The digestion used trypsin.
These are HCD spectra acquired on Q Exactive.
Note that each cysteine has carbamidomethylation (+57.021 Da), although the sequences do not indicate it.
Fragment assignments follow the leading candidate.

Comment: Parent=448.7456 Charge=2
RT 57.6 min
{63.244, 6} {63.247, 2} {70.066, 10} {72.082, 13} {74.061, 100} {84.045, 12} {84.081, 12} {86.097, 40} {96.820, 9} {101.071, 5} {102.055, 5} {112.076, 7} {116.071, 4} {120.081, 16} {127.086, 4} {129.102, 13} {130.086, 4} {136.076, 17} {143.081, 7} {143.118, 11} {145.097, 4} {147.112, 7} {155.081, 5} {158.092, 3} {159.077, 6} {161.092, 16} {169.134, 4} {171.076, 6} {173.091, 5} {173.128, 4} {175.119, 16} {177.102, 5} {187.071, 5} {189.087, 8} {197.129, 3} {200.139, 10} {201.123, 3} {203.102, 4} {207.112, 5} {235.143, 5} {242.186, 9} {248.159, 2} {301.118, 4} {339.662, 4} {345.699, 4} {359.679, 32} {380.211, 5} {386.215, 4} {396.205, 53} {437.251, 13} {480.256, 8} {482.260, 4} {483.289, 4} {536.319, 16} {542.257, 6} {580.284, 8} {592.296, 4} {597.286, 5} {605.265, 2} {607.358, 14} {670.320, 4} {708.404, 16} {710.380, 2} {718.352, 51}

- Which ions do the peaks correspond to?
  * 74.061 = a1
* 136.076 = imm Y
* 175.119 = y1
* 708.404 = y6
* 161.092 = a2
* 536.319 = y4
* 607.358 = y5
* 72.082 = imm V
* 437.251 = y3
* 189.087 = b2
* 171.076 = b2-H2O
* 345.699 = y6-H2O^2
* 158.092 = y1-NH3

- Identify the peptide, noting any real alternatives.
  TSTAVYVR (almost certain)

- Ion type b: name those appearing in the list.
  b2.

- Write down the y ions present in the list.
  y1, y3, y4, y5 and y6.

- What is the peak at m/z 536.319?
  m/z 536.319 = y4; the last 4 residues (VYVR), charge 1+.